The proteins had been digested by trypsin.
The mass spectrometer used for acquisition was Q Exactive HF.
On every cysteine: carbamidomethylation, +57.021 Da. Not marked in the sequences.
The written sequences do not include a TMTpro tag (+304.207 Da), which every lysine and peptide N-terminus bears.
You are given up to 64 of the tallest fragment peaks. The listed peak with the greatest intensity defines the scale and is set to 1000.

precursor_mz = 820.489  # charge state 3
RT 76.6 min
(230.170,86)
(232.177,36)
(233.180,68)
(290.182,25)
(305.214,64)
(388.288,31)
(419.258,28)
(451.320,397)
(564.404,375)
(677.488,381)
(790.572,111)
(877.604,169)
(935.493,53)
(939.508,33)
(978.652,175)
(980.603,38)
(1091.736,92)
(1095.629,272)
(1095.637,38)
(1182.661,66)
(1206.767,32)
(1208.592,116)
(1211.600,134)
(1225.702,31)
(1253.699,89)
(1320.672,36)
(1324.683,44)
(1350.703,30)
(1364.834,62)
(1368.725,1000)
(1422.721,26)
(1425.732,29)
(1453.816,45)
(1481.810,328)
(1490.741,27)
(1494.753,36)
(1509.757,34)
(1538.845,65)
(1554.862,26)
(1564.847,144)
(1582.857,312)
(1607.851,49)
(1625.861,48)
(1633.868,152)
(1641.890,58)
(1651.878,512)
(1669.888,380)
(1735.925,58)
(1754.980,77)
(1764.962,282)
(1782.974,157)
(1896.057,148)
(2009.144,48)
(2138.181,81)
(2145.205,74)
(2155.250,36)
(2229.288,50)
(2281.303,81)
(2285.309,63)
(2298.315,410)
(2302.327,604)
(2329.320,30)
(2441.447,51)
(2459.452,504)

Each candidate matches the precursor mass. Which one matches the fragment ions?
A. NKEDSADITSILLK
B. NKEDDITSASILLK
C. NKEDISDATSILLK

A. How many b and y ions match? 21 for A, 14 for B and 16 for C.

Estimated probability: 0.99
Fragment matches:
* 305.214 = cleaved tag
* 419.258 = b1
* 451.320 = y1
* 564.404 = y2
* 677.488 = y3
* 790.572 = y4
* 877.604 = y5
* 978.652 = y6
* 980.603 = b3
* 1091.736 = y7
* 1095.629 = b4
* 1182.661 = b5
* 1206.767 = y8
* 1225.702 = a6
* 1253.699 = b6
* 1350.703 = b7-H2O
* 1364.834 = y10
* 1368.725 = b7
* 1453.816 = a8
* 1481.810 = b8
* 1554.862 = a9
* 1564.847 = b9-H2O
* 1582.857 = b9
* 1641.890 = a10
* 1651.878 = b10-H2O
* 1669.888 = b10
* 1754.980 = a11
* 1764.962 = b11-H2O
* 1782.974 = b11
* 1896.057 = b12
* 2009.144 = b13
* 2459.452 = prec